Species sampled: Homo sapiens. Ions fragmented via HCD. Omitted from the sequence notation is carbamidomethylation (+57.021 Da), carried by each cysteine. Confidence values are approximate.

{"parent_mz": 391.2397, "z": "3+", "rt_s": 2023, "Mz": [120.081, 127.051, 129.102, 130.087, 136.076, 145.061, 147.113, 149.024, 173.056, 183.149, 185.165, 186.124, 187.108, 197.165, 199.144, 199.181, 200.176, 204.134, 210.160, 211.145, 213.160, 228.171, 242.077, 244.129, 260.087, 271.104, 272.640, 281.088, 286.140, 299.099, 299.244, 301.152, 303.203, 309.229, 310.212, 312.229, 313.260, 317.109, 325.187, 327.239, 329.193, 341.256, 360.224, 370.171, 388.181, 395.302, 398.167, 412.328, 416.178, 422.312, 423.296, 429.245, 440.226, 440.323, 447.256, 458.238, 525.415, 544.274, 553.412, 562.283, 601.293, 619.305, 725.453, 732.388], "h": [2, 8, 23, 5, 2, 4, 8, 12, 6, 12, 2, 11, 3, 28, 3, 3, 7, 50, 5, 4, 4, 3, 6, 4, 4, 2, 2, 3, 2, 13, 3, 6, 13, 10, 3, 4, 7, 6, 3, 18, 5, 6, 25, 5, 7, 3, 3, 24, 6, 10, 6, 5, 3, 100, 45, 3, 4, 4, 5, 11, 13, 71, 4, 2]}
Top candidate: KVVLIGDSGVGK (99%)
Modifications: none
Precursor error: +0.0 ppm
Order taken from the database: K1-V2
Peak assignments:
- 147.113: y1
- 204.134: y2
- 303.203: y3
- 360.224: y4
- 447.256: y5
- 562.283: y6
- 619.305: y7
- 732.388: y8
- 228.171: b2
- 327.239: b3
- 440.323: b4
- 553.412: b5
- 725.453: b7
- 129.102: y1-18
- 130.087: y1-17
- 186.124: y2-18
- 187.108: y2-17
- 429.245: y5-18
- 544.274: y6-18
- 272.640: y6-18^2
- 601.293: y7-18
- 301.152: y7-18^2
- 210.160: b2-18
- 211.145: b2-17
- 309.229: b3-18
- 310.212: b3-17
- 422.312: b4-18
- 423.296: b4-17
- 200.176: a2
- 299.244: a3
- 412.328: a4
- 525.415: a5
- 127.051: SG-18 internal
- 145.061: SG internal
- 173.056: GD internal
- 185.165: VL-28 internal
- 199.144: VV internal
- 213.160: VL internal
- 242.077: GDS-18 internal
- 244.129: SGV internal
- 260.087: GDS internal
- 286.140: IGD internal
- 312.229: VVL internal
- 317.109: GDSG internal